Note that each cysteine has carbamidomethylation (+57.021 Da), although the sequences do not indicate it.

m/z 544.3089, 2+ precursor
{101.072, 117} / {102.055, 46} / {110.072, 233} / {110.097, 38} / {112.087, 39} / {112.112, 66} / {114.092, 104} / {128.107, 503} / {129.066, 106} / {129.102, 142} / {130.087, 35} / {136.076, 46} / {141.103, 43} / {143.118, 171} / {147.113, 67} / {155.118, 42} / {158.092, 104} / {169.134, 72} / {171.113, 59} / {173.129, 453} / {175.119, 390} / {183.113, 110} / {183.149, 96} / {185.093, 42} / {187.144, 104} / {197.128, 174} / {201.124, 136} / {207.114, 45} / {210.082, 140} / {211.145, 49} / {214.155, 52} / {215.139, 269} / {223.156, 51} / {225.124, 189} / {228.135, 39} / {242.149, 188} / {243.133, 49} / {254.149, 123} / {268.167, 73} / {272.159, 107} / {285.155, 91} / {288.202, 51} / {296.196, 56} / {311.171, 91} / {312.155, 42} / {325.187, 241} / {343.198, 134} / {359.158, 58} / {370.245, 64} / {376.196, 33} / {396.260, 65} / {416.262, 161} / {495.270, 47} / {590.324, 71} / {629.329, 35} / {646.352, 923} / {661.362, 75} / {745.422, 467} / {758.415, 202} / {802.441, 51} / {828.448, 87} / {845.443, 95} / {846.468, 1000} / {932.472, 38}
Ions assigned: {"175.119": "y1", "288.202": "y2", "416.262": "y3", "646.352": "y5", "745.422": "y6", "846.468": "y7", "129.066": "b2", "242.149": "b3", "343.198": "b4", "158.092": "y1-NH3", "629.329": "y5-NH3", "325.187": "b4-H2O", "101.072": "a2", "214.155": "a3", "143.118": "GI-CO internal", "171.113": "GI internal", "173.129": "TV-CO internal", "183.113": "TV-H2O internal", "187.144": "IT-CO internal", "197.128": "IT-H2O internal", "201.124": "TV internal", "215.139": "IT internal", "254.149": "GIT-H2O internal", "272.159": "GIT internal", "359.158": "TEQ internal", "102.055": "imm E", "112.087": "imm R-NH3"}
Likeliest peptide: AGITVTEQLR (99%)
Modified residues: none; Monoisotopic mass: 1086.6033 Da; Explained intensity: 64%; Bond coverage: 7 of 9; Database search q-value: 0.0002; From protein: GTP cyclohydrolase-2 (ribA, Q0K0W1)

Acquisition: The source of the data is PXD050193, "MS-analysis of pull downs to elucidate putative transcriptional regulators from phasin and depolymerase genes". The sample was taken from Cupriavidus necator H16. The sample: strain: Re2058/pCB113 (derived from H16); material: promoter pull-down eluate from crude protein extract; medium: mineral salts medium with canola oil and urea; treatment: promoter DNA pull-down. Digest: trypsin. For these measurements the instrument was Q Exactive HF. Charge deconvolution was applied to those fragments whose charge was readable.